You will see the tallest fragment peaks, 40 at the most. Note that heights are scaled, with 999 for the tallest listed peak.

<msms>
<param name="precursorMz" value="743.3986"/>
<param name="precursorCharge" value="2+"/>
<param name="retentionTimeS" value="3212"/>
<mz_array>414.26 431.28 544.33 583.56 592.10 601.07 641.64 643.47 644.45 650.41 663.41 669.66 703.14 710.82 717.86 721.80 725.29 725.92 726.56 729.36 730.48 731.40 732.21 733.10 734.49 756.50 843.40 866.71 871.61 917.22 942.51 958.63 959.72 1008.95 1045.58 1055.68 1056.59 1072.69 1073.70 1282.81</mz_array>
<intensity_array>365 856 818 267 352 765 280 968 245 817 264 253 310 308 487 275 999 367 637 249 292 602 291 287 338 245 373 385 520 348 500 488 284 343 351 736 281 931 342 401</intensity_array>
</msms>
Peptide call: ADVQNSDIVINLGK
Probability: 0.99
Elemental formula: C63H108N18O23
Theoretical neutral mass: 1484.7835 Da
Mass error: -0.6 ppm
Explained intensity: 60%
Bond coverage: 10 of 13
Interpreted peaks: {"b4": 414.26, "y4": 431.28, "y5": 544.33, "y11++": 601.07, "y12-H2O++": 641.64, "y6": 643.47, "y6 13C": 644.45, "y12++": 650.41, "b7": 730.48, "p-H2O++": 734.49, "y7": 756.50, "b8": 843.40, "y8": 871.61, "b9": 942.51, "y9": 958.63, "y9 13C": 959.72, "b10": 1055.68, "b10 13C": 1056.59, "y10": 1072.69, "y10 13C": 1073.70, "b12": 1282.81}

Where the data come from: Source organism: Clostridioides difficile 050-P50-2011. Recorded for this sample: material: cells (cytoplasmic proteome); genotype: wild type; treatment: low iron; dose: 0.2 µM iron; time: exponential growth phase; medium: Clostridium difficile minimal medium (CDMM). The protein sample was treated with trypsin for digestion. Instrument used: LTQ Orbitrap Elite. Fragmentation used: CID. Fragments were measured at unit resolution, so match them within 0.5 m/z.